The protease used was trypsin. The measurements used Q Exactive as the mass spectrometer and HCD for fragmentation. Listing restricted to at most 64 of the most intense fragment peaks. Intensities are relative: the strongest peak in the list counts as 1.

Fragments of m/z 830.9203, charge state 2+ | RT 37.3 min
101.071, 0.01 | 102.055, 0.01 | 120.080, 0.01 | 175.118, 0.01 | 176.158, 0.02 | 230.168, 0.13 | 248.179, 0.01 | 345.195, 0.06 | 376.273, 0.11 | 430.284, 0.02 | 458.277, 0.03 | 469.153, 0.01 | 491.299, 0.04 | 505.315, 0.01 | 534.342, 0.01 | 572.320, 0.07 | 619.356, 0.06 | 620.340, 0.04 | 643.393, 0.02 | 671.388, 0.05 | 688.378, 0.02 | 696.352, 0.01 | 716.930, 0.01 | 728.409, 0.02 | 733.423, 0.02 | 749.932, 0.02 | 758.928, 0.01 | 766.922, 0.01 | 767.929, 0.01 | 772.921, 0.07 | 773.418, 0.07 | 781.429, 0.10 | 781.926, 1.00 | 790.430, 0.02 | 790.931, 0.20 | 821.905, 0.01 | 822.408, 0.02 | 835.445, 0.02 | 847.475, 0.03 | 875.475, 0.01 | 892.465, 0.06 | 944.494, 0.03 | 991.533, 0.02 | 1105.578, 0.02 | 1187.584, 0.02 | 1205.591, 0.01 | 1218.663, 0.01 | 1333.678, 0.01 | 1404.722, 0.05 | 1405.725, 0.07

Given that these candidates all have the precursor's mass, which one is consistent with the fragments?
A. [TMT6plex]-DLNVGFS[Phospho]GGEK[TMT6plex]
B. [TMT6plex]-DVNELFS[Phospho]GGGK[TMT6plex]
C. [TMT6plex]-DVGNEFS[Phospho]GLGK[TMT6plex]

Best fit: A
Matched b and y ions by option: 9 for A, 2 for B and 2 for C.

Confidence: very strong
Fragment assignments: 376.273 is y(1)+, 505.315 is y(2)+, 619.356 is y(4)+, 345.195 is b(1)+, 458.277 is b(2)+, 572.320 is b(3)+, 671.388 is b(4)+, 728.409 is b(5)+, 875.475 is b(6)+, 688.378 is y(5)-H3PO4+, 835.445 is y(6)-H3PO4+, 892.465 is y(7)-H3PO4+, 991.533 is y(8)-H3PO4+, 1105.578 is y(9)-H3PO4+, 1218.663 is y(10)-H3PO4+, 944.494 is b(7)-H3PO4+, 1187.584 is b(10)-H3PO4+, 430.284 is a(2)+, 643.393 is a(4)+, 847.475 is a(6)+, 781.926 is p-H3PO4++, 821.905 is p-H2O++, 822.408 is p-NH3++, 102.055 is immonium E, 120.080 is immonium F, 230.168 is tag ion